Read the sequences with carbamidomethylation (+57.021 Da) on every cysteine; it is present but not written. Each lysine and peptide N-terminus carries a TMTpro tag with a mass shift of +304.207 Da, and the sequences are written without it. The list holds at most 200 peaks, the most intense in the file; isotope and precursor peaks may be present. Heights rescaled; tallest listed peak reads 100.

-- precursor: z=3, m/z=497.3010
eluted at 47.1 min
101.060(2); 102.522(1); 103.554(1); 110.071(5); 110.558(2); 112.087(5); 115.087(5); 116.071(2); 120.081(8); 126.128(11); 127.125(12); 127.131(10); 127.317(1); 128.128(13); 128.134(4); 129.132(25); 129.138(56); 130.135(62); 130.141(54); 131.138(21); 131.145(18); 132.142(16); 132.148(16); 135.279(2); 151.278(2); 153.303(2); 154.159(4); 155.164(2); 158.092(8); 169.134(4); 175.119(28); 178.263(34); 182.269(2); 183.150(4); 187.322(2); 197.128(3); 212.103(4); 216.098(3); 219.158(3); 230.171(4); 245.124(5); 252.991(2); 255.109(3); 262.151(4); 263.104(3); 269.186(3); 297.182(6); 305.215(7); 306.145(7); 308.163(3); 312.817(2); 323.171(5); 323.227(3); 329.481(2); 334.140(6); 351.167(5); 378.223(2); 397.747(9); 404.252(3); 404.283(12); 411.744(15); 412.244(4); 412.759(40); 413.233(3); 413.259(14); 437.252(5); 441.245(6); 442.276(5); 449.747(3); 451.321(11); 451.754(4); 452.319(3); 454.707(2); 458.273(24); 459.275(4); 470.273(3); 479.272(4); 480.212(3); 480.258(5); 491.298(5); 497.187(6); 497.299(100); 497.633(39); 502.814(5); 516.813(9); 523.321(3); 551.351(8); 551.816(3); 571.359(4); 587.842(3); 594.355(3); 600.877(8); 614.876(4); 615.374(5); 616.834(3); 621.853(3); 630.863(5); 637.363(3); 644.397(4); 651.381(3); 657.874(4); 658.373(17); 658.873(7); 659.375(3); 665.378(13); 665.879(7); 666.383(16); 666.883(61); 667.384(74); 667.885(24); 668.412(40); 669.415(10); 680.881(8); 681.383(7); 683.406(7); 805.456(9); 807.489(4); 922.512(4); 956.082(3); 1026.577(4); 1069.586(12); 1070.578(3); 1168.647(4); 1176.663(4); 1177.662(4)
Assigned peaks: 175.119: y1 +R; 262.151: y2 +S; 458.273: y4 +PV; 571.359: y5 +L; 668.412: y6 +P; 412.759: y7++ +R; 470.273: y8++ +D; 404.283: b1 +V; 551.351: b2 +F; 666.383: b3 +D; 411.744: b4++ +R; 516.813: b6++ +PL; 614.876: b8++ +PV; 158.092: y1-NH3; 245.124: y2-NH3; 441.245: y4-NH3; 651.381: y6-NH3; 807.489: y7-NH3; 922.512: y8-NH3; 1069.586: y9-NH3; 805.456: b4-NH3; 451.754: b5-NH3++; 491.298: precursor-H2O+++; 497.299: precursor+++; 112.087: immonium R-NH3; 120.081: immonium F; 305.215: cleaved tag; 126.128: reporter; 127.125: reporter; 127.131: reporter; 128.128: reporter; 128.134: reporter; 129.132: reporter; 129.138: reporter; 130.135: reporter; 130.141: reporter; 131.138: reporter; 131.145: reporter; 132.142: reporter; 132.148: reporter; 412.244: b4++ iso1; 413.259: y7++ iso1; 459.275: y4 iso1; 497.633: precursor+++ iso1; 615.374: b8++ iso1; 669.415: y6 iso1
Shortlist:
  VFDRPLPVSR: 99%
Formula: C62[13C]7H113N17[15N]2O17; Theoretical neutral mass: 1488.8737 Da; Precursor neutral mass: 1488.881 Da; Residues whose order the peaks leave open: P7-V8

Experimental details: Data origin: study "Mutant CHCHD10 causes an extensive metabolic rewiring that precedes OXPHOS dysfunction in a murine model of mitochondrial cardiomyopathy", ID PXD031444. This one is from Mus musculus. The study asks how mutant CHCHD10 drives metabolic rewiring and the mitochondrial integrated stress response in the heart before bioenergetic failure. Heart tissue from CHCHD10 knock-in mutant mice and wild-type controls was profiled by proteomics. Recorded for this sample: material: heart. Enzyme: trypsin. MS/MS on Orbitrap Fusion Lumos, fragmentation by HCD.